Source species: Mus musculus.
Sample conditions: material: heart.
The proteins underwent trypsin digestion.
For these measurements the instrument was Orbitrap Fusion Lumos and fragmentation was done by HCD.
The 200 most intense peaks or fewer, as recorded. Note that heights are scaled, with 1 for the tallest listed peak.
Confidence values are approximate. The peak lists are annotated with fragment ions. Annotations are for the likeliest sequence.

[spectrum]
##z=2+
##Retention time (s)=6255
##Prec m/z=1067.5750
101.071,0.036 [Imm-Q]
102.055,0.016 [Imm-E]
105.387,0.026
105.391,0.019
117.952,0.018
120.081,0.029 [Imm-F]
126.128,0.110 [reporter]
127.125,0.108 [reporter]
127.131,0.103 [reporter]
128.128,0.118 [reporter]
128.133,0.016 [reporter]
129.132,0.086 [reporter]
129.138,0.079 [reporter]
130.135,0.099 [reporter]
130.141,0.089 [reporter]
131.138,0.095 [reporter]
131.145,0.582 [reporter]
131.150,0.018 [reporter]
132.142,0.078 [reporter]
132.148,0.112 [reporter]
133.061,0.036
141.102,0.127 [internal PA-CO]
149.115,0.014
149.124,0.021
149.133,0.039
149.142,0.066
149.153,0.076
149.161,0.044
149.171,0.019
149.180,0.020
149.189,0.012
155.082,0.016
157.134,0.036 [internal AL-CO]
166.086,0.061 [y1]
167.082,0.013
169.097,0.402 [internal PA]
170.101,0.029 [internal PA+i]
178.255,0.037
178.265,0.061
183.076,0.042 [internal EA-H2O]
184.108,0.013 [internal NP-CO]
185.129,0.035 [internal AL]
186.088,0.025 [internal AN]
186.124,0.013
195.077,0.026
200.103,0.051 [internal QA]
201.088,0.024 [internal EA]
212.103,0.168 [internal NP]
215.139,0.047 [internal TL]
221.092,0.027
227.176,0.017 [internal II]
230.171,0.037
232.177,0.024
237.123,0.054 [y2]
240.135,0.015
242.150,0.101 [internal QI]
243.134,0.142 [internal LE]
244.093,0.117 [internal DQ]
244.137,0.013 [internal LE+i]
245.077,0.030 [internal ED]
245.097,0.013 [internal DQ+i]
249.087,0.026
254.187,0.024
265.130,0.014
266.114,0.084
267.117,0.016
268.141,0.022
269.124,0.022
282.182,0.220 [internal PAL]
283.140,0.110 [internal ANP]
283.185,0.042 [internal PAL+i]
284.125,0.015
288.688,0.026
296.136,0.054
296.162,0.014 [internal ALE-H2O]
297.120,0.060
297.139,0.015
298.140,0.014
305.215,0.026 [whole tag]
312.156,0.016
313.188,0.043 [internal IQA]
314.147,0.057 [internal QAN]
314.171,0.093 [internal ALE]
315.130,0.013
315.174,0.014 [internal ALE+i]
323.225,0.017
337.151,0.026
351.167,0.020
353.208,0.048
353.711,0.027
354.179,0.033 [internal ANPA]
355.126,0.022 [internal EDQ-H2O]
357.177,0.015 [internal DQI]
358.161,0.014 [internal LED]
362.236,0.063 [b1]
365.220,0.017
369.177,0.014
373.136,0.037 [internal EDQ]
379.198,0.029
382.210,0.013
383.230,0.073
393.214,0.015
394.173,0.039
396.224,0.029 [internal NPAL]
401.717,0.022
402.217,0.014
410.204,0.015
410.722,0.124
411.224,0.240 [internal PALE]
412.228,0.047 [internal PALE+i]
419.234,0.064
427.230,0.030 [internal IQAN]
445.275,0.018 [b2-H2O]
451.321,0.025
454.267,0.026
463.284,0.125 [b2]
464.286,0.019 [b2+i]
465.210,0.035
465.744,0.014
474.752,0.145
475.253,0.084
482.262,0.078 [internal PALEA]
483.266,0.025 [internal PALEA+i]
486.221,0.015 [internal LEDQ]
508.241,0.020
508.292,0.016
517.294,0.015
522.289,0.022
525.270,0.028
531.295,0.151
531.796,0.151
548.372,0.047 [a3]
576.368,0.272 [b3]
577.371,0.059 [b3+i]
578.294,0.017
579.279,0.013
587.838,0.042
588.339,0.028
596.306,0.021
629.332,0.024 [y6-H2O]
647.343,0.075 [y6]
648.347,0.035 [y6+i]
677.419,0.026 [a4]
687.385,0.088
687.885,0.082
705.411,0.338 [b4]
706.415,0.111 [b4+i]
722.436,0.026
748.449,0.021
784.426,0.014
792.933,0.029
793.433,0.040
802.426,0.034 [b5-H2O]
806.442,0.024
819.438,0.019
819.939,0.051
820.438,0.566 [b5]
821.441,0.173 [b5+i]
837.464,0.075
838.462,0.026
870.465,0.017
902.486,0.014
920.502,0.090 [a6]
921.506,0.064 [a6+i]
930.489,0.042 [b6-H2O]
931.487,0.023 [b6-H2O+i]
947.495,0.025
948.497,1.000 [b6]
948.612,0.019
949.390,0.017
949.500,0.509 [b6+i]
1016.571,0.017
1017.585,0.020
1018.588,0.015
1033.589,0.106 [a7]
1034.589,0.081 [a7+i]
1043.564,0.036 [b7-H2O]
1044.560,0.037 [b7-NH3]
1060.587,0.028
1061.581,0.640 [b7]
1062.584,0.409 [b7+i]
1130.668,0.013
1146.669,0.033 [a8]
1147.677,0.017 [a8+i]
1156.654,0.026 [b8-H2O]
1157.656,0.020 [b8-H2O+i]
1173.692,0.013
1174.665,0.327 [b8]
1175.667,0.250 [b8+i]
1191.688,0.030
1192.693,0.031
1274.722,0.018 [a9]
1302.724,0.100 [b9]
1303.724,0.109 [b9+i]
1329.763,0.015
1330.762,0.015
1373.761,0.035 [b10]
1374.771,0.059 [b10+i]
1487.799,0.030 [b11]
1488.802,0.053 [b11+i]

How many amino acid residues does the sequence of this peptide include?
17 residues in total.

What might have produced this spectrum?
(tmtpro)-GTLEDQIIQANPALEAF
Assignment confidence: confident, 99%

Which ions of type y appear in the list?
y1, y2 and y6.

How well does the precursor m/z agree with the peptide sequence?
The m/z should be 1067.5712 in theory, so the error is +3.6 ppm.